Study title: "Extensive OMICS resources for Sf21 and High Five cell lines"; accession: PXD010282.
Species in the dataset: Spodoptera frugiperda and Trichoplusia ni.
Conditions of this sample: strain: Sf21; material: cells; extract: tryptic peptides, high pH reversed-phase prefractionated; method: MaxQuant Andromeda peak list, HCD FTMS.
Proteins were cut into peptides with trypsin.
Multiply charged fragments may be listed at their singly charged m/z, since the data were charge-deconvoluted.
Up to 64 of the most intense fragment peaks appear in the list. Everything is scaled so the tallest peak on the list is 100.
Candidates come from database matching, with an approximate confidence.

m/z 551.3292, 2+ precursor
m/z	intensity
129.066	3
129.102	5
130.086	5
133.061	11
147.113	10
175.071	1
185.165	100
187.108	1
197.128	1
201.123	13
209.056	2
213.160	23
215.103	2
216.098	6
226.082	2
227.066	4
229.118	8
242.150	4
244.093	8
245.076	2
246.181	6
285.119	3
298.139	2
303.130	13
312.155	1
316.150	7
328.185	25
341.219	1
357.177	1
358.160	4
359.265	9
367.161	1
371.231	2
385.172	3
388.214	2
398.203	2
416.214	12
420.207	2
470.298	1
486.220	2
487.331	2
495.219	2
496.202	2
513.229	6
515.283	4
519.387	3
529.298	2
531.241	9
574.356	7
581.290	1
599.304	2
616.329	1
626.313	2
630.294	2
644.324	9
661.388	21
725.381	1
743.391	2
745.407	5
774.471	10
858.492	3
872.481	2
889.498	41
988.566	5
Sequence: LVDISSQLVK, secure
Calculated mass: 1100.6441 Da
Share of listed intensity explained: 76%
Bonds covered: 8 of 9
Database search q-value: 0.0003
Order not shown by the fragments: S6-Q7
Assignments: {"147.113": "y1 +K", "246.181": "y2 +V", "359.265": "y3 +L", "574.356": "y5 +SQ", "661.388": "y6 +S", "774.471": "y7 +I", "889.498": "y8 +D", "988.566": "y9 +V", "213.160": "b2 +LV", "328.185": "b3 +D", "743.391": "b7", "129.102": "y1-H2O", "130.086": "y1-NH3", "470.298": "y4-NH3", "725.381": "b7-H2O", "185.165": "a2", "175.071": "SS internal", "187.108": "VD-CO internal", "201.123": "IS internal", "215.103": "VD internal", "216.098": "SQ internal", "229.118": "DI internal", "242.150": "QL internal", "285.119": "SSQ-H2O internal", "298.139": "DIS-H2O internal", "303.130": "SSQ internal", "316.150": "DIS internal", "341.219": "QLV internal", "416.214": "ISSQ internal"}